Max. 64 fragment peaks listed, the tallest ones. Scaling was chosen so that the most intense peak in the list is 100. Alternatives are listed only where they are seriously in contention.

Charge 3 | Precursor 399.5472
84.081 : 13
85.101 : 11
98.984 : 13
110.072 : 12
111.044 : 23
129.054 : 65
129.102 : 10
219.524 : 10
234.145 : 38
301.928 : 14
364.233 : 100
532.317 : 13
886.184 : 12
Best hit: HLIPAASSGESK, probability 90%
Modified residues: none
Molecular formula: C51H85N15O18
Precursor mass error: +0.1 ppm
Share of listed intensity explained: 56%
Bond coverage: 3 of 11
Peaks accounted for:
84.081 : 13 (imm. K-NH3)
85.101 : 11 (?)
98.984 : 13 (?)
110.072 : 12 (imm. H)
111.044 : 23 (?)
129.054 : 65 (?)
129.102 : 10 (y(1)-H2O+)
219.524 : 10 (?)
234.145 : 38 (y(2)+)
301.928 : 14 (?)
364.233 : 100 (b(3)+)
532.317 : 13 (b(5)+)
886.184 : 12 (?)

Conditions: Species sampled: Xenopus laevis. Protein cleavage by trypsin. Spectrometer: Q Exactive Plus.